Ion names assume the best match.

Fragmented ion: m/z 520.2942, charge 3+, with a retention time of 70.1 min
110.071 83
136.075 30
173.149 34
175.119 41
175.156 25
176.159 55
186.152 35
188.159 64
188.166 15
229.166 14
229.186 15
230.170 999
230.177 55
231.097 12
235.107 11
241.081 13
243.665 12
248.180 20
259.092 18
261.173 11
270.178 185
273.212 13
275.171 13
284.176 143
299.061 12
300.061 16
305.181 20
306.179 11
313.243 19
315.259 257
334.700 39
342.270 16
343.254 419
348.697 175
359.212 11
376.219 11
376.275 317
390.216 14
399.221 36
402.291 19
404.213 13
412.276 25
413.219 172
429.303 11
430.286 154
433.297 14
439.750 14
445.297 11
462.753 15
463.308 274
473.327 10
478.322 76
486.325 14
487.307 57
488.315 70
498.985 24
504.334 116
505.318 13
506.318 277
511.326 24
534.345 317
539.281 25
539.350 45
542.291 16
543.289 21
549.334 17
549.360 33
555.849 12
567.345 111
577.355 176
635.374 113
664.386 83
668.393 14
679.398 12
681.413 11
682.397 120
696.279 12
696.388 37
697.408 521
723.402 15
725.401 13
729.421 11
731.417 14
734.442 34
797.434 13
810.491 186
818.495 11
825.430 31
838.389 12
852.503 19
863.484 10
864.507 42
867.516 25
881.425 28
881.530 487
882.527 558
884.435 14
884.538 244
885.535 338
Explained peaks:
ion	m/z
imm. H	110.07
intact tag	230.17
b3-H2O++	275.17
b3++	284.18
a1	315.26
b1	343.25
b4++	348.70
y4-NH3++	359.21
y1	376.28
a2	402.29
b5-H2O++	404.21
b2-H2O	412.28
b5++	413.22
b2	430.29
b6++	462.75
y2-H2O	486.33
y2-NH3	487.31
y2	504.33
a3	539.35
b3-H2O	549.33
b3	567.35
y3	635.37
a4	668.39
b4	696.39
y4	734.44
a5	797.43
b5	825.43
y5	863.48
Peptide: [+229.1629]-LSHEEVMQK[+229.1629], firm
Theoretical neutral mass: 1557.8591 Da
Backbone bonds with an ion: 8 of 8
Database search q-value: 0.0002
Precursor neutral mass: 1557.861 Da
Order not fixed by the main ion series: none

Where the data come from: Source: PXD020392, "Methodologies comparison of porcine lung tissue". The sample is from Sus scrofa domesticus. Sample conditions: material: lung tissue; tmt mix: control and hydrogen sulfide inhalation lung samples; fraction: fraction 4. enzyme=trypsin. Recorded with HCD fragmentation (instrument: Orbitrap Fusion Lumos).